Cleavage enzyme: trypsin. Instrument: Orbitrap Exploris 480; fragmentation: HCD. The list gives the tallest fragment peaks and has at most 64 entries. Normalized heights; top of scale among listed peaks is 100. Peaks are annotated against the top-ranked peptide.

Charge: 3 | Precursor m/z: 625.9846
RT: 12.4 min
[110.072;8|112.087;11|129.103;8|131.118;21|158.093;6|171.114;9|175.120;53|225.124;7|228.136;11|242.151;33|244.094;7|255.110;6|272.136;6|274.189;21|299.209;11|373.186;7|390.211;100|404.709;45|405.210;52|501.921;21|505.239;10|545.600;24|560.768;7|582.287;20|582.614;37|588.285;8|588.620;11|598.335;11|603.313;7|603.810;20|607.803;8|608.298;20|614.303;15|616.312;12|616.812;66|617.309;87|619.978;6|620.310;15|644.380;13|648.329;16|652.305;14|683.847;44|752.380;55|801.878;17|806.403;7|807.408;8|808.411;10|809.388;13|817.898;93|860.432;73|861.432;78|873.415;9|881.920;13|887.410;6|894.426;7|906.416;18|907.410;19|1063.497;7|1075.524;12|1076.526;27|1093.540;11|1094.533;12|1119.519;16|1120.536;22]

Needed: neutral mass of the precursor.
1874.932 Da, i.e. (m/z − 1.00728) × 3.

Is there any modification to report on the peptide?
Nope.

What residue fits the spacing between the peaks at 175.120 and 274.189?
The gap comes to 99.069. The residue that fits is valine (V), residue mass 99.068.

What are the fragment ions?
175.120  y_1
274.189  y_2
644.380  y_5
648.329  y_10 2+
683.847  y_11 2+
752.380  y_12 2+
501.921  y_12 3+
817.898  y_13 2+
545.600  y_13 3+
881.920  y_14 2+
588.285  y_14 3+
242.151  b_2
801.878  b_13 2+
158.093  y_1-NH3
809.388  y_13-NH3 2+
873.415  y_14-NH3 2+
225.124  b_2-NH3
619.978  precursor-H2O 3+
620.310  precursor-NH3 3+
110.072  imm(H)
112.087  imm(R-NH3)
588.620  y_14 3+ isotope

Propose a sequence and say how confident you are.
LQMHANHREDIQEVR
Match probability: 99%